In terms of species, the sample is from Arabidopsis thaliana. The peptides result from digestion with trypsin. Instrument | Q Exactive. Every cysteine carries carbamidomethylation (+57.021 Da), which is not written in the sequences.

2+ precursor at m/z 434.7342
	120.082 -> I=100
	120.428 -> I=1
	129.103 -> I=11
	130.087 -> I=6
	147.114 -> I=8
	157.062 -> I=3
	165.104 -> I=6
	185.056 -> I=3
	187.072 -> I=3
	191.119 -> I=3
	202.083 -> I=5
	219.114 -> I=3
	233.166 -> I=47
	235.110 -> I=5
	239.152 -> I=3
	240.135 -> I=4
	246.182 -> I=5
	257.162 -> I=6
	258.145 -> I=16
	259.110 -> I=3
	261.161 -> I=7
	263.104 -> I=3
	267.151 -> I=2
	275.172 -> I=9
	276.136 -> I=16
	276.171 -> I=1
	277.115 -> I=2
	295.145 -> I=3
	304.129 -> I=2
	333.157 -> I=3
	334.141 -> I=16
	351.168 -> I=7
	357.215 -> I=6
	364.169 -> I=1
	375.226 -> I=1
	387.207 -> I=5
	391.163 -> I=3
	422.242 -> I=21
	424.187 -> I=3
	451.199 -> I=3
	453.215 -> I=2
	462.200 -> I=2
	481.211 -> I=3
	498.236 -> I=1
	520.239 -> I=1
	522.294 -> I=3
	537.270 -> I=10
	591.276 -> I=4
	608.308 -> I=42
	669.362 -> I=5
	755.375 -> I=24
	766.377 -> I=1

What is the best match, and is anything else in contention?
LFADFQK
Confidence: almost certain, 99%
Could also be: none

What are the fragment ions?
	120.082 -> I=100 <immonium F>
	120.428 -> I=1 <?>
	129.103 -> I=11 <y1-H2O>
	130.087 -> I=6 <y1-NH3>
	147.114 -> I=8 <y1>
	157.062 -> I=3 <?>
	165.104 -> I=6 <?>
	185.056 -> I=3 <?>
	187.072 -> I=3 <AD internal>
	191.119 -> I=3 <FA-CO internal>
	202.083 -> I=5 <?>
	219.114 -> I=3 <FA internal>
	233.166 -> I=47 <a2>
	235.110 -> I=5 <DF-CO internal>
	239.152 -> I=3 <?>
	240.135 -> I=4 <?>
	246.182 -> I=5 <?>
	257.162 -> I=6 <y2-H2O>
	258.145 -> I=16 <y2-NH3>
	259.110 -> I=3 <?>
	261.161 -> I=7 <b2>
	263.104 -> I=3 <DF internal>
	267.151 -> I=2 <?>
	275.172 -> I=9 <y2>
	276.136 -> I=16 <FQ internal>
	276.171 -> I=1 <?>
	277.115 -> I=2 <?>
	295.145 -> I=3 <?>
	304.129 -> I=2 <?>
	333.157 -> I=3 <?>
	334.141 -> I=16 <FAD internal>
	351.168 -> I=7 <?>
	357.215 -> I=6 <?>
	364.169 -> I=1 <?>
	375.226 -> I=1 <?>
	387.207 -> I=5 <?>
	391.163 -> I=3 <DFQ internal>
	422.242 -> I=21 <y3>
	424.187 -> I=3 <?>
	451.199 -> I=3 <?>
	453.215 -> I=2 <?>
	462.200 -> I=2 <ADFQ internal>
	481.211 -> I=3 <FADF internal>
	498.236 -> I=1 <?>
	520.239 -> I=1 <y4-NH3>
	522.294 -> I=3 <?>
	537.270 -> I=10 <y4>
	591.276 -> I=4 <y5-NH3>
	608.308 -> I=42 <y5>
	669.362 -> I=5 <?>
	755.375 -> I=24 <y6>
	766.377 -> I=1 <?>